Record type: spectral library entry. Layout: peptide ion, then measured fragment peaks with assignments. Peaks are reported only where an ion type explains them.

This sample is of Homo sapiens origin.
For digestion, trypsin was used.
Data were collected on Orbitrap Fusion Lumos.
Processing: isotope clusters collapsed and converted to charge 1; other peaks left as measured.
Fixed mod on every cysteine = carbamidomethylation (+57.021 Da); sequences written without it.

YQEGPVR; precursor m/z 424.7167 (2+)
685.363[25] (y6)
668.337[36] (y6-NH3)
667.353[16] (y6-H2O)
557.305[100] (y5)
539.294[6] (y5-H2O)
428.262[39] (y4)
371.240[5] (y3)
354.214[2] (y3-NH3)
292.130[18] (b2)
275.103[8] (b2-NH3)
258.109[2] (internal QE)
214.635[2] (y4²⁺)
197.129[4] (internal PV)
175.119[9] (y1)
136.076[69] (Y immonium)
Match confidence: almost certain, 99%